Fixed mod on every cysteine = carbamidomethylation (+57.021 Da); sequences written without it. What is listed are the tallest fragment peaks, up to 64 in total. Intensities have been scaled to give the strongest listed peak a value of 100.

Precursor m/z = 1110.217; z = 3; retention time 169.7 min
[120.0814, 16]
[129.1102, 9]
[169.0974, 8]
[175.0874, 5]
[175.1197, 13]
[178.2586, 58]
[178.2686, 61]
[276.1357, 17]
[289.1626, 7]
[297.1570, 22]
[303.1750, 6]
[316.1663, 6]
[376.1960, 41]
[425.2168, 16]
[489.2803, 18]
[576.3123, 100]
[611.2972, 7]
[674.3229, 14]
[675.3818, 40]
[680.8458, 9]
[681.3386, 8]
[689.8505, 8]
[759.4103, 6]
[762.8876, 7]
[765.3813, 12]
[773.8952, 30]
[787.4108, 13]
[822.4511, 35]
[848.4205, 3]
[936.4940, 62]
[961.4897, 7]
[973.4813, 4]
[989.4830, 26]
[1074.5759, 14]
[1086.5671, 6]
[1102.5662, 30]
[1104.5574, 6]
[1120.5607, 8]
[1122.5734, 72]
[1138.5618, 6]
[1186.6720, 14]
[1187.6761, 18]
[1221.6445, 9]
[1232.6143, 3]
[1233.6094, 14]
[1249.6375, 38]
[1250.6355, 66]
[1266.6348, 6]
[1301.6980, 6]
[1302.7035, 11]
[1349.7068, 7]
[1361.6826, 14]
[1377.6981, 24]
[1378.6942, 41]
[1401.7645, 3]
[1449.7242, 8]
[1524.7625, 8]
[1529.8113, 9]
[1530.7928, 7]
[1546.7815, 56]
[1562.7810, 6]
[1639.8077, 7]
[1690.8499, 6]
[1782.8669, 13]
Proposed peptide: GTSTGNRIW[Oxidation]LFQFNGSPAQQWNFVSLSNR
ID confidence: more likely than not
Measured neutral mass: 3327.629 Da
Peak annotations: y5 at 576.3123; y9 at 1122.5734; y10 at 1250.6355; y8 at 936.4940; y13 at 1546.7815; y11 at 1378.6942; y3 at 376.1960; y6 at 675.3818; b11 at 1249.6375; y7 at 822.4511; b10 at 1102.5662; y13++ at 773.8952; b9 at 989.4830; b12 at 1377.6981; PAQ internal at 297.1570; y4 at 489.2803; FQ internal at 276.1357; imm F at 120.0814; PAQQ internal at 425.2168; a10 at 1074.5759; b7 at 674.3229; y10-NH3 at 1233.6094; b16 at 1782.8669; b8 at 787.4108; y1 at 175.1197; y13-NH3++ at 765.3813; a11 at 1221.6445; b12-NH3++ at 680.8458; b13 at 1524.7625; y12 at 1449.7242; y11++ at 689.8505; y11-NH3++ at 681.3386; PA internal at 169.0974; y2 at 289.1626; PAQQW internal at 611.2972; a9 at 961.4897; b13++ at 762.8876; a12 at 1349.7068; IW[Oxidation] internal at 316.1663; y15 at 1690.8499; a8 at 759.4103; b11-NH3 at 1232.6143; b15++ at 848.4205

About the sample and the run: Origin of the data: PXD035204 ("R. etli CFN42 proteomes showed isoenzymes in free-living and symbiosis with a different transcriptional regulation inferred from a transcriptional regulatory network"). The sample was prepared from Rhizobium etli CFN 42. Experimental condition: strain: CFN42; material: bacteroids from root nodules; setting: symbiosis with Phaseolus vulgaris; time: 18 days post-inoculation. The proteins had been digested by trypsin. MS instrument: LTQ | fragmentation: HCD.